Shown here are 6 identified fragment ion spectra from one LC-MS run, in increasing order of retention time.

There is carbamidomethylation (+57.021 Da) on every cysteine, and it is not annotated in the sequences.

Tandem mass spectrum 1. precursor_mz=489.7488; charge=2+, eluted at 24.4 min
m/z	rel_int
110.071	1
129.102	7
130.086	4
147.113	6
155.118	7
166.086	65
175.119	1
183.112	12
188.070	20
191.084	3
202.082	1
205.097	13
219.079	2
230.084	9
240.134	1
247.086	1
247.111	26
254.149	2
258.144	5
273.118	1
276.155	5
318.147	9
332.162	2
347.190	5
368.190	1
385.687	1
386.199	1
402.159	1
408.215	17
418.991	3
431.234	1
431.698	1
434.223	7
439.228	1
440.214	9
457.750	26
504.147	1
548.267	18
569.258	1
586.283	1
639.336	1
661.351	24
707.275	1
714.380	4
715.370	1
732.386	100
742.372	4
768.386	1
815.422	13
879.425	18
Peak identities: y(1)+ (147.113), y(2)+ (276.155), y(3)+ (347.190), y(4)+ (434.223), y(5)+ (548.267), y(6)+ (661.351), y(7)+ (732.386), y(8)+ (879.425), y(8)++ (440.214), b(2)+ (247.111), b(3)+ (318.147), b(4)+ (431.234), y(1)-H2O+ (129.102), y(1)-NH3+ (130.086), y(2)-H2O+ (258.144), y(7)-H2O+ (714.380), y(8)-CH4SO+ (815.422), y(8)-CH4SO++ (408.215), y(8)-NH3++ (431.698), b(2)-CH4SO+ (183.112), b(3)-CH4SO+ (254.149), b(8)-CH4SO+ (768.386), p-CH4SO++ (457.750), internal M[Oxidation]A-CO (191.084), internal NS (202.082), internal M[Oxidation]A (219.079), internal NSA (273.118), internal M[Oxidation]AL (332.162), internal NSAE (402.159)
Leading candidate: VM[Oxidation]ALNSAEK
Est. probability: 0.99
Formula: C40H71N11O15S | Precursor mass error: -2.2 ppm | Precursor neutral mass: 977.483 Da | Residues the ladder does not order: none

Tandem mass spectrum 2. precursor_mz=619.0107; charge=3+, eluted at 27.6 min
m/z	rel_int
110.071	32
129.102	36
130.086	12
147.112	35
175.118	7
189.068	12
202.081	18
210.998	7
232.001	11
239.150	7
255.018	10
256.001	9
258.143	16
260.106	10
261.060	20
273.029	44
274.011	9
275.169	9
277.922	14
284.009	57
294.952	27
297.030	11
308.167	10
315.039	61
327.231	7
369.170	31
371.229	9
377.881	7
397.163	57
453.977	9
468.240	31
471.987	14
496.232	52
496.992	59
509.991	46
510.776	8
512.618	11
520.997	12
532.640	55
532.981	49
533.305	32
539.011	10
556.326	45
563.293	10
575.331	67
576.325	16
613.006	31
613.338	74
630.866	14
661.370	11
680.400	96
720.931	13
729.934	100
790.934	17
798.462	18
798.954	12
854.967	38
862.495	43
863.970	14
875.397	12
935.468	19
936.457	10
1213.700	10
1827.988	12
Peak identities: y(1)+ (147.112), y(2)+ (275.169), y(11)++ (630.866), y(12)++ (680.400), y(13)++ (729.934), y(14)++ (798.462), y(15)+++ (556.326), y(16)++ (862.495), y(16)+++ (575.331), b(2)+ (189.068), b(3)+ (260.106), b(4)+ (397.163), b(5)+ (496.232), b(15)++ (790.934), b(16)++ (854.967), y(1)-H2O+ (129.102), y(1)-NH3+ (130.086), y(2)-NH3+ (258.143), y(3)-NH3+ (371.229), y(13)-H2O++ (720.931), a(4)+ (369.170), a(5)+ (468.240), p-H2O+++ (613.006), p-NH3+++ (613.338), imm(H) (110.071)
Leading candidate: MGAHVVVTARSKETLQK
Est. probability: 0.99
Formula: C79H139N25O24S | Precursor mass error: -2.3 ppm | Precursor neutral mass: 1854.010 Da | Residues the ladder does not order: V7-L15

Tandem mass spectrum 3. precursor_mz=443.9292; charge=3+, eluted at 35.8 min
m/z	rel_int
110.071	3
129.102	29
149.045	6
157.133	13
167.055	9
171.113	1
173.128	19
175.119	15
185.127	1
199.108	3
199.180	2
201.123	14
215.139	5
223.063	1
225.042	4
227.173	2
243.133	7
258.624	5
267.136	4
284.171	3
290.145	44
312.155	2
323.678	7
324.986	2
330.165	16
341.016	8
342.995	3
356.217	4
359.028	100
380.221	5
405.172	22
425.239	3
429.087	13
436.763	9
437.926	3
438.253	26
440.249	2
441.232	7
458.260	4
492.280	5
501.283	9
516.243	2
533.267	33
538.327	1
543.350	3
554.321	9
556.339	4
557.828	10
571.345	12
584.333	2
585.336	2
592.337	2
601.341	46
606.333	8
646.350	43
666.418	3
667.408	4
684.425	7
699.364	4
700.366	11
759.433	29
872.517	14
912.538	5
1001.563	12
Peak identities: y(1)+ (175.119), y(2)+ (290.145), y(3)+ (405.172), y(4)+ (533.267), y(4)++ (267.136), y(5)+ (646.350), y(5)++ (323.678), y(6)+ (759.433), y(6)++ (380.221), y(7)+ (872.517), y(7)++ (436.763), y(8)+ (1001.563), y(8)++ (501.283), y(9)++ (557.828), y(10)++ (601.341), b(4)+ (458.260), b(5)+ (571.345), b(6)+ (684.425), y(4)-NH3+ (516.243), y(4)-NH3++ (258.624), y(8)-H2O++ (492.280), y(10)-H2O++ (592.337), b(2)-NH3+ (199.108), b(4)-H2O+ (440.249), b(4)-NH3+ (441.232), b(5)-NH3+ (554.321), b(6)-H2O+ (666.418), a(5)+ (543.350), p-H2O+++ (437.926), p-NH3+++ (438.253), internal SL-CO (173.128), internal IL-CO (199.180), internal SL (201.123), internal LE-CO (215.139), internal IL (227.173), internal LE (243.133), internal SLE-H2O (312.155), internal SLE (330.165), internal LEI (356.217)
Leading candidate: KSLEILLKDDR
Est. probability: 0.99
Formula: C58H104N16O19 | Precursor mass error: -0.4 ppm | Precursor neutral mass: 1328.766 Da | Residues the ladder does not order: none

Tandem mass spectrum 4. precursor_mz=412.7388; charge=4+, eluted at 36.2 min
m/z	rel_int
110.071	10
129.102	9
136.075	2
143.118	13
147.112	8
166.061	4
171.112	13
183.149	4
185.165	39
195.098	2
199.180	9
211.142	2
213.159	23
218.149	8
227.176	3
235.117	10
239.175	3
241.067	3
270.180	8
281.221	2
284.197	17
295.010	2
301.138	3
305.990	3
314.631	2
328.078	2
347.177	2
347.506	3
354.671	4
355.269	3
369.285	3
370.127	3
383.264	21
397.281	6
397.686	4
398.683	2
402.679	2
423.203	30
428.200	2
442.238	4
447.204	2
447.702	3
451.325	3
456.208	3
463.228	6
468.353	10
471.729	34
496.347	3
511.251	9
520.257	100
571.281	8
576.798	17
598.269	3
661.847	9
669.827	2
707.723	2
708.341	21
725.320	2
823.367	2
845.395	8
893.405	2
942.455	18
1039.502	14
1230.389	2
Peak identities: y(1)+ (147.112), y(2)+ (218.149), y(4)+ (442.238), y(5)+ (571.281), y(6)+ (708.341), y(6)++ (354.671), y(7)+ (845.395), y(7)++ (423.203), y(8)+ (942.455), y(8)++ (471.729), y(9)+ (1039.502), y(9)++ (520.257), y(9)+++ (347.177), y(10)++ (576.798), y(12)++ (661.847), b(2)+ (213.159), b(4)+ (383.264), b(5)+ (496.347), y(1)-H2O+ (129.102), y(9)-H2O++ (511.251), a(2)+ (185.165), a(4)+ (355.269), a(5)+ (468.353), internal LG-CO (143.118), internal LG (171.112), internal LP-CO (183.149), internal LL-CO (199.180), internal LP (211.142), internal LL (227.176), internal PH (235.117), internal LLG (284.197), internal LLGI (397.281), internal PPHHE (598.269), imm(H) (110.071)
Leading candidate: VLLGILPPHHESHAK
Est. probability: 0.99
Formula: C76H122N22O19 | Precursor mass error: +0.3 ppm | Precursor neutral mass: 1646.926 Da | Residues the ladder does not order: V1-L2, S12-H13

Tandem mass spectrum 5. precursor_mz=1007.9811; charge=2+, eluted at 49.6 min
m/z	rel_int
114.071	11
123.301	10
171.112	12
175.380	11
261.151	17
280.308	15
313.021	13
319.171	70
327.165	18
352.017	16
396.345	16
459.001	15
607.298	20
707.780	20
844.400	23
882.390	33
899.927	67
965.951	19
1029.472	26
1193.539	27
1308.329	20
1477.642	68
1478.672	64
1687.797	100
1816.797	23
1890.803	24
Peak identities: y(3)+ (319.171), y(8)+ (882.390), y(9)+ (1029.472), y(13)+ (1477.642), y(15)+ (1687.797), y(15)++ (844.400), b(3)+ (327.165), y(16)-NH3++ (899.927), a(2)+ (171.112)
Leading candidate: TPQPIGEVYFAETFDSGR with an M+1 precursor
Est. probability: 0.90
Formula: C91H132N22O30 | Precursor neutral mass: 2013.948 Da (M+1 peak) | Residues the ladder does not order: T1-Q3, P4-I5, G6-Y9, A11-D15, S16-R18

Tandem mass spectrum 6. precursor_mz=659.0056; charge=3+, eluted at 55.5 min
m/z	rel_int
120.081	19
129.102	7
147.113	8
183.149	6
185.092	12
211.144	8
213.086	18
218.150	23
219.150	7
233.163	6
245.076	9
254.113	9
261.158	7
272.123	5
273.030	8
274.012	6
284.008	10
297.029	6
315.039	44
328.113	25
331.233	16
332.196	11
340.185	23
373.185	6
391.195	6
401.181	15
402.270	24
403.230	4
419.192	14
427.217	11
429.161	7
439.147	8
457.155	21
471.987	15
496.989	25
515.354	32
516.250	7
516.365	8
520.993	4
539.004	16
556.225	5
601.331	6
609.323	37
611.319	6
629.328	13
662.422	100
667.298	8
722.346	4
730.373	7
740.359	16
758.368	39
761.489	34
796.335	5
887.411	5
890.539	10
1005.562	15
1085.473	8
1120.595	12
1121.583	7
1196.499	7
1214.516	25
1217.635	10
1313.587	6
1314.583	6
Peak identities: y(1)+ (147.113), y(2)+ (218.150), y(3)+ (331.233), y(4)+ (402.270), y(5)+ (515.354), y(6)+ (662.422), y(7)+ (761.489), y(8)+ (890.539), y(9)+ (1005.562), y(10)+ (1120.595), y(11)+ (1217.635), y(11)++ (609.323), b(2)+ (185.092), b(3)+ (272.123), b(4)+ (419.192), b(5)+ (516.250), b(6)+ (629.328), b(7)+ (758.368), b(10)+ (1085.473), b(11)+ (1214.516), b(12)+ (1313.587), y(1)-H2O+ (129.102), b(3)-H2O+ (254.113), b(4)-H2O+ (401.181), b(6)-H2O+ (611.319), b(7)-H2O+ (740.359), b(11)-H2O+ (1196.499), a(4)+ (391.195), a(6)+ (601.331), a(7)+ (730.373), internal PL-CO (183.149), internal PL (211.144), internal PD (213.086), internal FL-CO (233.163), internal DE (245.076), internal FL (261.158), internal PDD (328.113), internal FLA (332.196), internal PLE (340.185), internal EPDD (457.155), internal PDDEV (556.225), imm(F) (120.081), b(12)+ iso1 (1314.583)
Leading candidate: SPSFPLEPDDEVFLAIAK
Est. probability: 0.99
Formula: C92H139N19O29 | Precursor mass error: -1.8 ppm | Precursor neutral mass: 1973.995 Da | Residues the ladder does not order: S1-P2

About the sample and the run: The sample under study is from Homo sapiens. The digesting enzyme was trypsin. The technique used to fragment the peptides was HCD.